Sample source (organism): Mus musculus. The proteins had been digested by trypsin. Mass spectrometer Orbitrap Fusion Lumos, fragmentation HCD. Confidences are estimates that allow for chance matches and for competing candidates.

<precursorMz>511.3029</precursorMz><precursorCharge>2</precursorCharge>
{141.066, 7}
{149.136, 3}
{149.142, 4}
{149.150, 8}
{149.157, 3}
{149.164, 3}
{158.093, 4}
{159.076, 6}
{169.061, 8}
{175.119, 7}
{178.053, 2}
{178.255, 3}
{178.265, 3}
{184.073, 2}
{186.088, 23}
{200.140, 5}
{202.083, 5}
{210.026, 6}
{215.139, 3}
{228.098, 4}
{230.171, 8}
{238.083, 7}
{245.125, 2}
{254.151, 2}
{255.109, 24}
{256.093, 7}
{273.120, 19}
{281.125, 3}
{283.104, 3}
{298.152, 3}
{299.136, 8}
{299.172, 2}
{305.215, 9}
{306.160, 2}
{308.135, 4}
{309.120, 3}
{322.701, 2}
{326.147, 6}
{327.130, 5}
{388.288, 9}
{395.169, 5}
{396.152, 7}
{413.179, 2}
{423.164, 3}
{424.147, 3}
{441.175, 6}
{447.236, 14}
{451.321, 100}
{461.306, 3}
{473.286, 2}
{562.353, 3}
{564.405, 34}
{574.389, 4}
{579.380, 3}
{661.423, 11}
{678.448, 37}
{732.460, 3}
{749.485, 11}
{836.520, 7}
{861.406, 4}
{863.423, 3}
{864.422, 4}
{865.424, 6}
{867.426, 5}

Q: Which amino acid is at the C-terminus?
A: Lysine, written K.

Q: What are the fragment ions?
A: 451.32 is y1, 678.45 is y3, 564.41 is y2, 255.11 is b3-H2O, 186.09 is b2, 273.12 is b3, 661.42 is y3-NH3, 749.49 is y4, 305.22 is intact tag, 169.06 is b2-NH3, 141.07 is SA-H2O internal, 256.09 is b3-NH3, 836.52 is y5, 326.15 is b4-H2O, 441.18 is b5-NH3, 159.08 is SA internal, 327.13 is b4-NH3, 202.08 is NS internal, 158.09 is a2, 732.46 is y4-NH3, 245.13 is a3, 299.17 is ANL internal, 184.07 is NS-H2O internal

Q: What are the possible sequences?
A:
#1 ANSANLK[+304.2071] 98%

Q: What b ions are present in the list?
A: b2 and b3.

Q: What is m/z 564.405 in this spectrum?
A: What appears at m/z 564.405 is y2, namely the last 2 residues (LK), charge 1+.

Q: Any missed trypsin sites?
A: Count: 0.